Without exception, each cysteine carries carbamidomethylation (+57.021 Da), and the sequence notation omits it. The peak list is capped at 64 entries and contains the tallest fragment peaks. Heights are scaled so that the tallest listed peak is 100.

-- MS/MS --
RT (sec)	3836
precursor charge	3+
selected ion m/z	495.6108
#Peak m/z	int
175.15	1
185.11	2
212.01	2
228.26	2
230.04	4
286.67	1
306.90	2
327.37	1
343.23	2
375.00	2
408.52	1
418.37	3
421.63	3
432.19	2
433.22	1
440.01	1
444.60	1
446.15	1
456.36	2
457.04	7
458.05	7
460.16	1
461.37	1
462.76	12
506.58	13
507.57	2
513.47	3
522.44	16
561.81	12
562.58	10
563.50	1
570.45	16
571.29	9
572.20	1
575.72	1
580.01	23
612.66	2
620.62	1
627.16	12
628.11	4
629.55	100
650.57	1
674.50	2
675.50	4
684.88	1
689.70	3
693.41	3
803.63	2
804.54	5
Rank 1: VKVGADLQDDIRR, moderate, 80%
Neutral mass: 1483.811 Da
Annotation: 580.01 -> y10++; 629.55 -> y11++ +V; 693.41 -> y12++ +K; 462.76 -> y12+++; 570.45 -> b6

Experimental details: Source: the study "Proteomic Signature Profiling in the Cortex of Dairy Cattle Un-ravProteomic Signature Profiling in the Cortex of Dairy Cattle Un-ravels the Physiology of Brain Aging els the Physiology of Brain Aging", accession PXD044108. The sample was sourced from Bos taurus. Label-free shotgun proteomics of brain cortex from adult and aged dairy cattle to find proteins that change with aging. Five adult and five aged animals were compared, each run in technical duplicate. Peptides were generated by digestion with trypsin. Instrument = LTQ Orbitrap; fragmentation = CID. The fragment scans are low resolution (about ±0.5 m/z).